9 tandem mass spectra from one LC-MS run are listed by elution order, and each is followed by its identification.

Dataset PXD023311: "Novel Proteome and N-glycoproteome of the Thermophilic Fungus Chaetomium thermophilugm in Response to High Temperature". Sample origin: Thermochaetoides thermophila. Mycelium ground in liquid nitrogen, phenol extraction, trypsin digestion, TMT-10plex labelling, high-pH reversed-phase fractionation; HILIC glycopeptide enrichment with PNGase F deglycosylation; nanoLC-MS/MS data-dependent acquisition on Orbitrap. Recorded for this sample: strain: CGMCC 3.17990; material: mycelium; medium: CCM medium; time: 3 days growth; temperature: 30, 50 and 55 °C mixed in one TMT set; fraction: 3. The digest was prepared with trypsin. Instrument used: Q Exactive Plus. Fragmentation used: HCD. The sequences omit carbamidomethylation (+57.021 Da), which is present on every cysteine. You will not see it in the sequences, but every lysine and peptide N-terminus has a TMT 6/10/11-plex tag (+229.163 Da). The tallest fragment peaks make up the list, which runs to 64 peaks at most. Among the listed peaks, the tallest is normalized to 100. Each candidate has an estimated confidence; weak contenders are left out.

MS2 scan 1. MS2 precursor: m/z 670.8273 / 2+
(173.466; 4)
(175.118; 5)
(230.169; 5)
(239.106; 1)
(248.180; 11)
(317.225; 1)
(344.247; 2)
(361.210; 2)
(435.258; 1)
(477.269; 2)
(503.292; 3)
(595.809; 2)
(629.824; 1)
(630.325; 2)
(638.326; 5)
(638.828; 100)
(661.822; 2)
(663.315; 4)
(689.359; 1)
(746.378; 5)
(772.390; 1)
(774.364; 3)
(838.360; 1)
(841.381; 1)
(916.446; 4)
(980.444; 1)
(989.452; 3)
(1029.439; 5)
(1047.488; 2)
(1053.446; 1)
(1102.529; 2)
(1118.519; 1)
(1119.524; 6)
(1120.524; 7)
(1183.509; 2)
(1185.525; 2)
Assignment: MGSM[+15.9949]GESQIR (prob. 0.90)
Bond coverage: 5 of 9 | Protein: Deacetylase-like protein (CTHT_0019820, G0S364)
Fragment matches: precursor-64(2+) at 638.828, whole tag at 230.169, y1 at 175.118, y9-64 at 916.446, b6-64 at 774.364, y4 at 503.292, b8-64 at 989.452, b1 at 361.210, a3 at 477.269, precursor-18(2+) at 661.822, b6 at 838.360, y6 at 689.359, b8 at 1053.446, y9 at 980.444, y7-64 at 772.390

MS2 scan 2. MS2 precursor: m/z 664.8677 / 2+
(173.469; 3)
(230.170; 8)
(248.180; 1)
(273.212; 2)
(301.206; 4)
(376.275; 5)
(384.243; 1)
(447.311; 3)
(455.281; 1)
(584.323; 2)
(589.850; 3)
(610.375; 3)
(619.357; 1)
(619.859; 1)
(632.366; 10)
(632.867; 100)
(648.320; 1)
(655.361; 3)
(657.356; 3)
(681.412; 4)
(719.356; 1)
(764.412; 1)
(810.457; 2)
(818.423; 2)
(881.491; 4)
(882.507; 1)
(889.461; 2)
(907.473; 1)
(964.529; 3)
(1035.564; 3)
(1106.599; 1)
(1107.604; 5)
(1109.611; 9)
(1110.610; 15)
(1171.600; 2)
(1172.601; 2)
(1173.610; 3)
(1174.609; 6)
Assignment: AM[+15.9949]AEAYAK (prob. 0.90)
Bond coverage: 7 of 7 | Protein: Band 7 domain-containing protein (CTHT_0019930, G0S372)
Fragment matches: precursor-64(2+) at 632.867, whole tag at 230.170, y1 at 376.275, y4 at 681.412, b1 at 301.206, y6 at 881.491, y7-64 at 964.529, y2 at 447.311, y3 at 610.375, b5-64 at 655.361, b4-64 at 584.323, a1 at 273.212, y5 at 810.457, b6-64 at 818.423, b7-64 at 889.461, b5 at 719.356, b4 at 648.320, b3-64 at 455.281, b2-64 at 384.243

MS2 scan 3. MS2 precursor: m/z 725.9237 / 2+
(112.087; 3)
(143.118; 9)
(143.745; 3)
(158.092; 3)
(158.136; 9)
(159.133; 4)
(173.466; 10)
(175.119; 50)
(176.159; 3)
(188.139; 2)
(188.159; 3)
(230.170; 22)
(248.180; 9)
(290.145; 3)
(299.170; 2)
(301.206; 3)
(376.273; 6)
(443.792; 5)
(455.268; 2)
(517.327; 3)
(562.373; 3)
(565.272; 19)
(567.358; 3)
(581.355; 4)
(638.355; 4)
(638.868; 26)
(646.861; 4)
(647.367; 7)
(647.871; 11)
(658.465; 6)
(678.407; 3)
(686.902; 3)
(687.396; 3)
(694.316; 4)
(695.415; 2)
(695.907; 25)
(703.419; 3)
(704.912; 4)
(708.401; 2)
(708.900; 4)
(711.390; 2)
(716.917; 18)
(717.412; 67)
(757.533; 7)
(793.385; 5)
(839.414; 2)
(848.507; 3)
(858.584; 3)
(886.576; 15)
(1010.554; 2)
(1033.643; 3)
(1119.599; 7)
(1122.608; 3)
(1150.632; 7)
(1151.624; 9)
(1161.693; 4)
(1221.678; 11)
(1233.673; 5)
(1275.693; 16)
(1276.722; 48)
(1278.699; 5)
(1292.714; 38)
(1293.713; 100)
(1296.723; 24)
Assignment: AKVEFQDR (prob. 0.99)
Bond coverage: 7 of 7 | Protein: Uncharacterized protein (CTHT_0060070, G0SEX8)
Fragment matches: precursor-17(2+) at 717.412, y1 at 175.119, b7 at 1276.722, b7(2+) at 638.868, whole tag at 230.170, y4 at 565.272, precursor-18(2+) at 716.917, b4 at 886.576, y7 at 1150.632, b3 at 757.533, b2 at 658.465, y6 at 793.385, b4(2+) at 443.792, b6(2+) at 581.355, b6 at 1161.693, y5 at 694.316, b1 at 301.206, y2 at 290.145, a4 at 858.584, b5 at 1033.643, y1-17 at 158.092, b5(2+) at 517.327, imm. R-17 at 112.087

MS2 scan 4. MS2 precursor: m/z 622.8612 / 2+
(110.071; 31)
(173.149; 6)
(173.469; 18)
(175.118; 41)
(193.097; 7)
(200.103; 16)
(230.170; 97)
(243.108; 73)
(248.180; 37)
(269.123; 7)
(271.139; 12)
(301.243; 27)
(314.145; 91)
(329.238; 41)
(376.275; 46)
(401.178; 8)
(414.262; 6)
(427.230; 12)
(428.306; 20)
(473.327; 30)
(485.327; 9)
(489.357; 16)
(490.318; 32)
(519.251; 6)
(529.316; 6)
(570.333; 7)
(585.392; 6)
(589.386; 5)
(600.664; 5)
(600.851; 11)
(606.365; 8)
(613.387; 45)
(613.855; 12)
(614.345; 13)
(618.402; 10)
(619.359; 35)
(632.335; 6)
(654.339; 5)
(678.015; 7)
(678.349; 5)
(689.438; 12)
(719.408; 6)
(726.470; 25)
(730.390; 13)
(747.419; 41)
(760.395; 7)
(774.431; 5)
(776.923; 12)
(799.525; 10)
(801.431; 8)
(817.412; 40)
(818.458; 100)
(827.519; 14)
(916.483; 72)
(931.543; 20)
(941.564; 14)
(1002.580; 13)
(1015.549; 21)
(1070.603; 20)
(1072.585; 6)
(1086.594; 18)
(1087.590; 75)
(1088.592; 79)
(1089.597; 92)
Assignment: VVGQITNER (prob. 0.99)
Bond coverage: 8 of 8 | Protein: Myosin-1 (CTHT_0058670, G0SCX1)
Fragment matches: whole tag at 230.170, y8 at 916.483, b4 at 613.387, y1 at 175.118, b1 at 329.238, y7 at 817.412, a1 at 301.243, b5 at 726.470, b8 at 1070.603, b2 at 428.306, b6 at 827.519, b7 at 941.564, precursor-17(2+) at 614.345, precursor-18(2+) at 613.855, a6 at 799.525, b3 at 485.327, y3-17 at 401.178, y6 at 760.395, y5 at 632.335, y4 at 519.251, a4 at 585.392

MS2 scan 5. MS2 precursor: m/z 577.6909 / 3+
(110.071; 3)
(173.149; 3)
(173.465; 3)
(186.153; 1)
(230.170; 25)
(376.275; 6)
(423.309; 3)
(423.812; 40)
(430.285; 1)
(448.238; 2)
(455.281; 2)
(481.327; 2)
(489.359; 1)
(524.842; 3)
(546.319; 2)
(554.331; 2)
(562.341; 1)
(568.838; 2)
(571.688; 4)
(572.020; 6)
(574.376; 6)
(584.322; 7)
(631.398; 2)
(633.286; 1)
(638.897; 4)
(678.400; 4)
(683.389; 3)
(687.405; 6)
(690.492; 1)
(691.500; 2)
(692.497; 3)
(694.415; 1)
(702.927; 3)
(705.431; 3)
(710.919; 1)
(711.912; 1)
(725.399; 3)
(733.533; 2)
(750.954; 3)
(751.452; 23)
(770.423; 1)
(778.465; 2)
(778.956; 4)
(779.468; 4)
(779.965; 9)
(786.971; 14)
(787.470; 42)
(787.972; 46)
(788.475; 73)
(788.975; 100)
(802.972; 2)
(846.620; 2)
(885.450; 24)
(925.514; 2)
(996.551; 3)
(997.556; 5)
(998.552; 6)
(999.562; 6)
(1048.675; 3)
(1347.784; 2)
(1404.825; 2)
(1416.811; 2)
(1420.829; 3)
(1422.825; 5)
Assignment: PQEVSDIKK (prob. 0.99)
Bond coverage: 8 of 8 | Protein: 60S ribosomal protein L38-like protein (CTHT_0065470, G0SG89)
Fragment matches: y3(2+) at 423.812, whole tag at 230.170, b6 at 885.450, b3 at 584.322, precursor-17(3+) at 572.020, y1 at 376.275, y6(2+) at 574.376, precursor-18(3+) at 571.688, y7(2+) at 638.897, b8(2+) at 678.400, y5 at 1048.675, y5(2+) at 524.842, y8(2+) at 702.927, b4 at 683.389, b2 at 455.281, y4(2+) at 481.327, y2 at 733.533, y3 at 846.620, b5 at 770.423, y8-17(2+) at 694.415

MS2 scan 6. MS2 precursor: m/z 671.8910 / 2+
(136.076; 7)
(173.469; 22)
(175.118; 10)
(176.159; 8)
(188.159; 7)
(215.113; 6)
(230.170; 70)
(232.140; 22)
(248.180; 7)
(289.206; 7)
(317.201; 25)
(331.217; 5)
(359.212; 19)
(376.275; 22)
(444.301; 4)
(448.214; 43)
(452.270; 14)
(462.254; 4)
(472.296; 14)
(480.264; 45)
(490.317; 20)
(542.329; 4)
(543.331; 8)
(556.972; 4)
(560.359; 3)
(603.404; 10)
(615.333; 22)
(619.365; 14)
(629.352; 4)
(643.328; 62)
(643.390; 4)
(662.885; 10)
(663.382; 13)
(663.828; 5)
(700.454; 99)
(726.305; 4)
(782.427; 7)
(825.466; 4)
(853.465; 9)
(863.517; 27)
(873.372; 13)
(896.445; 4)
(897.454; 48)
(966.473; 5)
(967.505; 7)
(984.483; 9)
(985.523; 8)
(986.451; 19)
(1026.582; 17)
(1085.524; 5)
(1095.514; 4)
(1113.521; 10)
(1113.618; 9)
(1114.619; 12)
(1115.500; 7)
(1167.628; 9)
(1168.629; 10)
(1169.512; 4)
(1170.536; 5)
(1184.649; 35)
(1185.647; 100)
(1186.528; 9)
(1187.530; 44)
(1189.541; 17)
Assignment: SYYPLNK (prob. 0.99)
Bond coverage: 6 of 6 | Protein: Putative nitroreductase family protein (CTHT_0068060, G0SGZ0)
Fragment matches: y4 at 700.454, whole tag at 230.170, b3 at 643.328, b2 at 480.264, y5 at 863.517, b1 at 317.201, a3 at 615.333, y1 at 376.275, y2 at 490.317, y6 at 1026.582, a2 at 452.270, precursor-17(2+) at 663.382, precursor-18(2+) at 662.885, y3 at 603.404, b5 at 853.465, b6 at 967.505, a1 at 289.206, imm. Y at 136.076, a5 at 825.466, b2-18 at 462.254
Probably co-isolated: EIFYDSEGR, 2+, precursor 672.83. Ions: y1 at 175.118, y2 at 232.140, y4 at 448.214, b2 at 472.296, b3 at 619.365, y6 at 726.305, b4 at 782.427, y7 at 873.372, b5 at 897.454, b6 at 984.483, y8 at 986.451, b7 at 1113.521

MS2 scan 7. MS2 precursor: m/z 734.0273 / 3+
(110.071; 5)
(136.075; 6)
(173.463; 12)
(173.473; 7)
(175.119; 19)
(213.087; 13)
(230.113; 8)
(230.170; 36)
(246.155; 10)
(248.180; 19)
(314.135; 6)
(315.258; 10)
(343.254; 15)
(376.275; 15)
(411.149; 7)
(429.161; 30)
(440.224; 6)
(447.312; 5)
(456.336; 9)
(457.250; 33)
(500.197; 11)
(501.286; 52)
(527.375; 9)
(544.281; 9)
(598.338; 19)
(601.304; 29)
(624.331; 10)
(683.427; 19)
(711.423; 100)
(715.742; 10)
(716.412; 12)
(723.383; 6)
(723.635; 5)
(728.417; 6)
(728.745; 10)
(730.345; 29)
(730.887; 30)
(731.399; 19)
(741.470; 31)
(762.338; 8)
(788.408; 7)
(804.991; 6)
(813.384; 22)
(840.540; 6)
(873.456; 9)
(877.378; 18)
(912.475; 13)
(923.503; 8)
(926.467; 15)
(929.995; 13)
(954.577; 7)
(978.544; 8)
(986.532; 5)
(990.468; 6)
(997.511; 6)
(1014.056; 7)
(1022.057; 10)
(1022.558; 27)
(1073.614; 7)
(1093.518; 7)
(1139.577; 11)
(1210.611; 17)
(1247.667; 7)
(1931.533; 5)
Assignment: VGDPLPDTDALM[+15.9949]EGSPGQR (prob. 0.99)
Bond coverage: 12 of 18 | Protein: Redoxin domain-containing protein (CTHT_0017520, G0S2K2)
Fragment matches: b5 at 711.423, b3 at 501.286, whole tag at 230.170, y4 at 457.250, PDTD internal at 429.161, y7 at 730.345, y6 at 601.304, y8-64 at 813.384, y1 at 175.119, a5 at 683.427, b4 at 598.338, y8 at 877.378, b10 at 1210.611, y9-64 at 926.467, b9 at 1139.577, PDTDA internal at 500.197, y5 at 544.281, b7 at 923.503, PDT internal at 314.135, y9 at 990.468, y10-64 at 997.511, y4-17 at 440.224

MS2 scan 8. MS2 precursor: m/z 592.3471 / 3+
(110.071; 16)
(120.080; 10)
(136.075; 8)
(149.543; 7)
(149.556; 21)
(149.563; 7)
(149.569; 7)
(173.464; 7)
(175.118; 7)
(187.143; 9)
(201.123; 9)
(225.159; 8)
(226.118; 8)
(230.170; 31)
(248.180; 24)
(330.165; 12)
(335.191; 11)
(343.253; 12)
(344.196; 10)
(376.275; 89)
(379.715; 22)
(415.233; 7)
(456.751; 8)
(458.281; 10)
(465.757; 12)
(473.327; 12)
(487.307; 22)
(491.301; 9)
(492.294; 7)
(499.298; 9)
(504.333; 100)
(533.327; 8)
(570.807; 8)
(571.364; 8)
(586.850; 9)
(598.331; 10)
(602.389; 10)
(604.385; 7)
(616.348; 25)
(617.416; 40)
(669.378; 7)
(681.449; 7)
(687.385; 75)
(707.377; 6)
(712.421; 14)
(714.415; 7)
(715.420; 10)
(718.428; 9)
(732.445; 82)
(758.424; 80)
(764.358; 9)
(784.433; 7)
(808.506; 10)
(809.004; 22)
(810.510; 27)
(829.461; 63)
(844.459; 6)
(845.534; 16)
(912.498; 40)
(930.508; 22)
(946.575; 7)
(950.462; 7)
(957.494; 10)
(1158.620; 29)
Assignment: LDASAAATLDIQK (prob. 0.99)
Bond coverage: 11 of 12 | Protein: Transaldolase (CTHT_0013420, G0S1F6)
Fragment matches: y2 at 504.333, y1 at 376.275, y4 at 732.445, b6 at 758.424, b5 at 687.385, b7 at 829.461, b8-18 at 912.498, y3 at 617.416, whole tag at 230.170, b10 at 1158.620, b4 at 616.348, y2-17 at 487.307, b8 at 930.508, y5 at 845.534, b1 at 343.253, TLD internal at 330.165, b2 at 458.281, y4-17 at 715.420, b5-18 at 669.378, y6 at 946.575

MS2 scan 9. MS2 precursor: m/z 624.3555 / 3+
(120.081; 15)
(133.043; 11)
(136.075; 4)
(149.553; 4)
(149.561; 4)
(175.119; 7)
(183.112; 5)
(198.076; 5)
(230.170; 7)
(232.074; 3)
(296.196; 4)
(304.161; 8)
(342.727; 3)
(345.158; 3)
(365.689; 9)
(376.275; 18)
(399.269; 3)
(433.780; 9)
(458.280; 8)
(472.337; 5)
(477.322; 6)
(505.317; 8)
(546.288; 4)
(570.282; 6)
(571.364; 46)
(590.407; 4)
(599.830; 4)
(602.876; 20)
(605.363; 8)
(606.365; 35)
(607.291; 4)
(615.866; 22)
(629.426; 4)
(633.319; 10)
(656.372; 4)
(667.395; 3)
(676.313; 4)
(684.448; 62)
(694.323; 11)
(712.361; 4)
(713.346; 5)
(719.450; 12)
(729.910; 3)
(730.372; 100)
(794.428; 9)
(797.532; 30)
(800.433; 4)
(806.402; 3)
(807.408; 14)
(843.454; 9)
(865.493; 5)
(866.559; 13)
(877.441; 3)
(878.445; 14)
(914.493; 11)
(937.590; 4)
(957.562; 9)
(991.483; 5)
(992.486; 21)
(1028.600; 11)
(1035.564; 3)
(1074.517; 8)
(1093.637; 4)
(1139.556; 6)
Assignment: EVLILCALPSLEER (prob. 0.99)
Bond coverage: 11 of 13 | Protein: Acetyl-CoA carboxylase-like protein (CTHT_0021690, G0S3L5)
Fragment matches: y6 at 730.372, b4 at 684.448, b3 at 571.364, b5 at 797.532, y8 at 914.493, imm. C(cam) at 133.043, b7 at 1028.600, y5 at 633.319, y7 at 843.454, y6(2+) at 365.689, b6 at 957.562, b2 at 458.280, y9 at 1074.517, y2 at 304.161, y1 at 175.119, whole tag at 230.170, y6-17 at 713.346, y4 at 546.288, y6-18 at 712.361, LCA internal at 345.158, CA internal at 232.074